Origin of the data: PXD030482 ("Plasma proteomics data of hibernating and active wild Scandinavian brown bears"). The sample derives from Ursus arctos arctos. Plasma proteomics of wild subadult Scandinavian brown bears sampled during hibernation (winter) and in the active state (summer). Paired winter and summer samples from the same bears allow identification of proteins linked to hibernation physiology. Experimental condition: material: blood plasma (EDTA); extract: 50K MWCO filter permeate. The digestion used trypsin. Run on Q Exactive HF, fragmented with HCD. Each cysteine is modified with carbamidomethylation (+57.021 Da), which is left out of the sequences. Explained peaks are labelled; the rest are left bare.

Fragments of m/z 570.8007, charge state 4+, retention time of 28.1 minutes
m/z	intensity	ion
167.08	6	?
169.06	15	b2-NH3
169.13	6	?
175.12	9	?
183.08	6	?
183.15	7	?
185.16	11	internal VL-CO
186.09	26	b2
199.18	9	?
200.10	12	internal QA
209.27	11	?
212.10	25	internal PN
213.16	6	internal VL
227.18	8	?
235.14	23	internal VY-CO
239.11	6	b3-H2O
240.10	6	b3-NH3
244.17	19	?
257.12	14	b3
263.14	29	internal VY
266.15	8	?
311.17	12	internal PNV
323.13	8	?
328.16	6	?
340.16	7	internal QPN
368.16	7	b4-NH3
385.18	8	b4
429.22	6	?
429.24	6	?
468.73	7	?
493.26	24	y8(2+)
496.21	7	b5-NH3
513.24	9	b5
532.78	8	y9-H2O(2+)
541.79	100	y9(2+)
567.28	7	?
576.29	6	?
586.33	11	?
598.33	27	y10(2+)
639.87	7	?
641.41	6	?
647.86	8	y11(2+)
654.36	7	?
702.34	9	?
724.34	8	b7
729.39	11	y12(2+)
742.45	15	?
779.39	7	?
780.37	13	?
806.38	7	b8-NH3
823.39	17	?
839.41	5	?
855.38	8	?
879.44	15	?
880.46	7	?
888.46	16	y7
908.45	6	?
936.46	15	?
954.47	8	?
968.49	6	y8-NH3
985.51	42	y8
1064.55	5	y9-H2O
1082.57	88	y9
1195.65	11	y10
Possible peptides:
  GQAQQPNVYVLPPPRDEMIK (prob. 0.99)
Precursor error: +0.2 ppm; Explained intensity: 67%; Bonds covered: 11 of 19; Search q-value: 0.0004; Order not shown by the fragments: G1-Q2, P6-N7, P14-K20